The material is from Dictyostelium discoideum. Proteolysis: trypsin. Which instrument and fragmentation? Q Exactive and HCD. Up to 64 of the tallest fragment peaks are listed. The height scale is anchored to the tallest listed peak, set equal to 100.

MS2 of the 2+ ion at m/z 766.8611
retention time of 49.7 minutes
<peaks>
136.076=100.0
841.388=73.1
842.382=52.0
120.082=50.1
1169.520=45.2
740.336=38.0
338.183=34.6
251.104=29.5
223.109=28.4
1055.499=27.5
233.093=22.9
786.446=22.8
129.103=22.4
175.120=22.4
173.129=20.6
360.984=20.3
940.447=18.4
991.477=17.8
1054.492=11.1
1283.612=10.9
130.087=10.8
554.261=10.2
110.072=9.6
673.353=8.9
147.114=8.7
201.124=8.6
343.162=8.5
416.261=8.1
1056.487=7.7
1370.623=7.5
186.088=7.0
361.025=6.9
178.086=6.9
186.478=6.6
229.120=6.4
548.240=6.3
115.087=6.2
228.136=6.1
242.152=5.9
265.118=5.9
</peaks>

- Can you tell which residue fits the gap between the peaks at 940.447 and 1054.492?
  Gap of 114.045 observed, consistent with residue mass 114.043 for asparagine (N).

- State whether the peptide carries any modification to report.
  Modifications to report: none.

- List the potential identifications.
  - YSLDNVTWSEYR (firm)

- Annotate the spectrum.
  136.076 -> imm Y; 841.388 -> y6; 1169.520 -> y9; 740.336 -> y5; 338.183 -> y2; 251.104 -> b2; 223.109 -> a2; 233.093 -> b2-H2O; 175.120 -> y1; 173.129 -> internal SL-CO; 940.447 -> y7; 1054.492 -> y8; 554.261 -> y4; 201.124 -> internal SL; 343.162 -> internal LDN; 229.120 -> internal LD

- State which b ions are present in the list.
  b2.

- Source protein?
  Discoidin-1 subunit B/C (dscC-1, P02887), residues 93 to 104 (other genes whose proteins hold it: 1).

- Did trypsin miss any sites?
  No site was missed.